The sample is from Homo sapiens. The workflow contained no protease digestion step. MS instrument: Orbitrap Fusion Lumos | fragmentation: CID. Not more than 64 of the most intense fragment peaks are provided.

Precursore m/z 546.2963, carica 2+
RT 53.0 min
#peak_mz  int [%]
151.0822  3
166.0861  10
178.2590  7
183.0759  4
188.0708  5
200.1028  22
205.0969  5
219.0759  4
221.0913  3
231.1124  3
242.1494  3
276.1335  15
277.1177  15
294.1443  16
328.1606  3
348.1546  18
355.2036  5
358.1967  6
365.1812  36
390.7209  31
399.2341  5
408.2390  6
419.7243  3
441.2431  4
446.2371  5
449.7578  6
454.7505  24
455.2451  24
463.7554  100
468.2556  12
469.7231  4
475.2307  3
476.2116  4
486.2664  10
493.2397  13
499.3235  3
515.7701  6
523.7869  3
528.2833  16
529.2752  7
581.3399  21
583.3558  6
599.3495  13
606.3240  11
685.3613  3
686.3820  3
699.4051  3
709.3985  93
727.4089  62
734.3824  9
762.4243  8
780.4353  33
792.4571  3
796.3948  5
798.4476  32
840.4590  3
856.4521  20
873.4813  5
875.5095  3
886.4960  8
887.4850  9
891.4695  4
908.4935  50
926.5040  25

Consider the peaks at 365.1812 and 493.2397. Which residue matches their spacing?
The gap comes to 128.0585. The residue that fits is glutamine (Q), residue mass 128.0586.

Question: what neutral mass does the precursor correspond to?
1090.578 Da, calculated as (m/z − 1.00728) × 2.

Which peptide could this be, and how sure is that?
{"ESLRIQAQF": 0.99}

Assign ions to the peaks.
166.0861 -> y1; 200.1028 -> int. QA; 242.1494 -> int. IQ; 276.1335 -> y2-18; 277.1177 -> y2-17; 294.1443 -> y2; 328.1606 -> int. QAQ; 348.1546 -> y3-17; 355.2036 -> b6-18^2+; 365.1812 -> y3; 390.7209 -> b7-18^2+; 441.2431 -> int. IQAQ; 454.7505 -> b8-18^2+; 455.2451 -> b8-17^2+; 463.7554 -> b8^2+; 468.2556 -> b4-18; 475.2307 -> y4-18; 476.2116 -> y4-17; 486.2664 -> b4; 493.2397 -> y4; 581.3399 -> b5-18; 599.3495 -> b5; 606.3240 -> y5; 709.3985 -> b6-18; 727.4089 -> b6; 762.4243 -> y6; 780.4353 -> b7-18; 798.4476 -> b7; 875.5095 -> y7; 908.4935 -> b8-18; 926.5040 -> b8

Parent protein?
Signal transducer and activator of transcription 5A (STAT5A, P42229), residues 178 to 186 (shared; other genes: 1).

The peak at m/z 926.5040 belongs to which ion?
The identity of the m/z 926.5040 peak is b8: the first 8 residues (ESLRIQAQ), charge 1+.

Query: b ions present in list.
b4, b5, b6, b7 and b8.